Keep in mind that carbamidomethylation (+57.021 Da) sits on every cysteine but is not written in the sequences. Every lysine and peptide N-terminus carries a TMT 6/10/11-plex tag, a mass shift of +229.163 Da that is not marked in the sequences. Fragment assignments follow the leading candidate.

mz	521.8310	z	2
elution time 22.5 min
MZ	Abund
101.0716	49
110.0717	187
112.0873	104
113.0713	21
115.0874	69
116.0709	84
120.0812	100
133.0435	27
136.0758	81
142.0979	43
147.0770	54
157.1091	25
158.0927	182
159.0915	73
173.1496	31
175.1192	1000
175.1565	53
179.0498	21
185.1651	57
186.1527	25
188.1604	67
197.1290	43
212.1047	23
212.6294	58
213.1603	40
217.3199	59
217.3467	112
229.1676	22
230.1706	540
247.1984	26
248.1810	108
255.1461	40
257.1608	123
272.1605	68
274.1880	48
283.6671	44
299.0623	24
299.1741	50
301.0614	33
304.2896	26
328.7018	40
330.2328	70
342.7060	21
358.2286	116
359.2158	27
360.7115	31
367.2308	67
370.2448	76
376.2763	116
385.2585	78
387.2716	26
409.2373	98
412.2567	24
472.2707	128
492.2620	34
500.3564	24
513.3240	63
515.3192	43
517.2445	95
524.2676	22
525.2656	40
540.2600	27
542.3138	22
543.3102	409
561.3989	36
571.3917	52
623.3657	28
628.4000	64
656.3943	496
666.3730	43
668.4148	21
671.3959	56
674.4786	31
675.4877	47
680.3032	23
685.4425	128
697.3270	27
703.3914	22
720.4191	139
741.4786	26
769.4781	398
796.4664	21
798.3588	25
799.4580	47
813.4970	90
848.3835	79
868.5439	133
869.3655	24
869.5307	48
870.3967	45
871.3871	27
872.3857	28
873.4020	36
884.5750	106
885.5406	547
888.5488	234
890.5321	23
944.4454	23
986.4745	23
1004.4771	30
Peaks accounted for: y1 175.1192; tag ion 230.1706; b4 656.3943; b3 543.3102; b5 769.4781; y1-NH3 158.0927; b6 868.5439; y6 685.4425; b2 472.2707; y2-NH3 257.1608; b1 358.2286; R-NH3 immonium 112.0873; y3-NH3 370.2448; a1 330.2328; a4 628.4000; precursor-NH3++ 513.3240; int LV-CO 185.1651; y5 571.3917; int NAI 299.1741; Q immonium 101.0716; y2 274.1880; a3 515.3192; int LV 213.1603; y3 387.2716; a5 741.4786; y1-H2O 157.1091; int NAIL 412.2567; y4 500.3564; y6-NH3 668.4148
Potential peptides:
1. QNAILVR, 75%
2. QNALLVR, 15%
3. QNALIVR, 5%
Precursor neutral mass: 1041.647 Da

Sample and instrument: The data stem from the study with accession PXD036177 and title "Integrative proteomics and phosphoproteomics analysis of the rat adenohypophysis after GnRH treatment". The analysed material came from Rattus norvegicus. The study asks how gonadotropin-releasing hormone (GnRH) stimulation changes protein abundance and protein phosphorylation in the rat adenohypophysis, in relation to FSH synthesis and secretion. Male rats received a GnRH analog (gonadorelin) or served as negative controls, three pooled replicates per group. Samples were TMT-labelled, combined, fractionated by high-pH HPLC and analysed for the proteome and an IMAC-enriched phosphoproteome. Peptides were produced with trypsin as the protease. The spectra come from Q Exactive HF, and fragmentation was by HCD.